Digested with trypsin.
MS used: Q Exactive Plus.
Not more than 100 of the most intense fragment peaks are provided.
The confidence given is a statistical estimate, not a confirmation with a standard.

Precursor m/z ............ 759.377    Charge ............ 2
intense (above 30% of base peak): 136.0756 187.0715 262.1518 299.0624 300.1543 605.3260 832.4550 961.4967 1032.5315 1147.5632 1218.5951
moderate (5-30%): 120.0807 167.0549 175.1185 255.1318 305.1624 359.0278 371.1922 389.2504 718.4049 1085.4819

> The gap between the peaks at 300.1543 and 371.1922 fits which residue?
Gap 71.0379: alanine (A), residue mass 71.0371.

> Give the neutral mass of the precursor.
First m/z − 1.00728, then × 2: 1516.739 Da.

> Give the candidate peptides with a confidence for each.
DALADAENISETLR
Conf.: firm, 99%

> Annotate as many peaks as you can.
175.12 is y1; 187.07 is b2; 300.15 is b3; 371.19 is b4; 389.25 is y3; 605.33 is y5; 718.40 is y6; 832.46 is y7; 961.50 is y8; 1032.53 is y9; 1147.56 is y10; 1218.60 is y11